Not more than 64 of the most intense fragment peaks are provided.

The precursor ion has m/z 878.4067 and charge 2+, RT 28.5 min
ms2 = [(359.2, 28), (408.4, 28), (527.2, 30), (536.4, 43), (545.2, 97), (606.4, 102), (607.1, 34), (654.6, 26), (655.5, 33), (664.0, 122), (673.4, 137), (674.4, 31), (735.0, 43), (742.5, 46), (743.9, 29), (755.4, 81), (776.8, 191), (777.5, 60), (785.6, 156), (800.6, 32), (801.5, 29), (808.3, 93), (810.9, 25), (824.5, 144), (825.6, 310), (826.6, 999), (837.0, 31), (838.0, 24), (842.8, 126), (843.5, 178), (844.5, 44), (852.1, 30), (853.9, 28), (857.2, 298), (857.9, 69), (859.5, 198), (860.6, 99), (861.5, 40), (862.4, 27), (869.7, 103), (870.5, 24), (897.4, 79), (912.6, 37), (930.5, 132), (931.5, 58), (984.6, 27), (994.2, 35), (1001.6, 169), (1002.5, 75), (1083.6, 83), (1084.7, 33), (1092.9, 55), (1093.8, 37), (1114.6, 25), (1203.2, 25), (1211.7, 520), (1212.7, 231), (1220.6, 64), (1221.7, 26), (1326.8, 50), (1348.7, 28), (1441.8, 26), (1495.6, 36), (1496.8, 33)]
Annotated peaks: y3 +FNK (408.4), y4 +Q (536.4), y5 +H (673.4), y6 +W (859.5), y7 +A (930.5), y8 +A (1001.6), y9 +I (1114.6), y10 +P (1211.7), y10 2+ (606.4), y11 +D (1326.8), y11 2+ (664.0), y12 +D (1441.8), y13 2+ +Q (785.6), b5 (545.2), b7 +PI (755.4), b8 +A (826.6), b9 +A (897.4), b10 +W (1083.6), b11 +H (1220.6), b12 +Q (1348.7), b13 +F (1495.6), y8-NH3 (984.6), b5-H2O (527.2), b8-H2O (808.3), prec-H2O 2+ (869.7), y5 13C (674.4), y6 13C (860.6), y7 13C (931.5), y8 13C (1002.5), b10 13C (1084.7), y10 13C (1212.7), b11 13C (1221.7), b13 13C (1496.8)
Proposed sequence: ADQDDPIAAWHQFNK (very strong)
Modified residues: none; Molecular formula: C78H110N22O25; Theoretical neutral mass: 1754.8012 Da; Error: -1.4 ppm; Explained intensity: 65%

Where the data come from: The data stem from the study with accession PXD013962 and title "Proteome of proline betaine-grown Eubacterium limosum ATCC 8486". Species of origin: Eubacterium limosum. Conditions of this sample: strain: ATCC 8486; material: cells; medium: defined medium with 50 mM proline betaine; treatment: growth substrate proline betaine. The digest was prepared with trypsin. Instrument: Orbitrap Fusion. MS2 resolution: low (0.5 m/z tolerance).